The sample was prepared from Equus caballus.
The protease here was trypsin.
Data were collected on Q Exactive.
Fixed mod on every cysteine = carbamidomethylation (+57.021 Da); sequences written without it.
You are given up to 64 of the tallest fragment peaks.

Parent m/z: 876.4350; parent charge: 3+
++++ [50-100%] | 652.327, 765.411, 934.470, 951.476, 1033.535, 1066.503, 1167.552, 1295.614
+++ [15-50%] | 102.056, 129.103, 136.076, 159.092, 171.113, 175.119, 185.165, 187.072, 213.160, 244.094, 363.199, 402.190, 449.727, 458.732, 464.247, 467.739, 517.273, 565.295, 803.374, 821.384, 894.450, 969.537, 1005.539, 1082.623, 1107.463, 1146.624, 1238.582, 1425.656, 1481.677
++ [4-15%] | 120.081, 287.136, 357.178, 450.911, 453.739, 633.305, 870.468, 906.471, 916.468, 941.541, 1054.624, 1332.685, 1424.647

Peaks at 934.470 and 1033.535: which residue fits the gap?
The two peaks differ by 99.065; this matches valine (V), residue mass 99.068.

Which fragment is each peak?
{"Imm-E": 102.06, "int LG": 171.11, "y1": 175.12, "int LV-28": 185.17, "int GE": 187.07, "int LV": 213.16, "int GEG": 244.09, "int LGEG": 357.18, "y3": 363.20, "b7-18(2+)": 402.19, "b8-18(2+)": 458.73, "y4": 464.25, "b8(2+)": 467.74, "b9(2+)": 517.27, "y5": 565.30, "b5": 633.31, "y6": 652.33, "y7": 765.41, "b7-18": 803.37, "b7": 821.38, "b8-64": 870.47, "y8": 894.45, "a8": 906.47, "b8": 934.47, "y9": 951.48, "b9-64": 969.54, "a9": 1005.54, "b9": 1033.54, "y10": 1066.50, "b10-64": 1082.62, "b10": 1146.62, "y11": 1167.55, "y12": 1238.58, "y13": 1295.61, "b12": 1332.69, "y14": 1424.65, "y14 iso1": 1425.66, "y15": 1481.68}

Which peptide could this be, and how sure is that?
DRM(ox)TISTLVLGEGATDGEISTTSTR [firm, 98%]

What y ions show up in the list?
y1, y3, y4, y5, y6, y7, y8, y9, y10, y11, y12, y13, y14 and y15.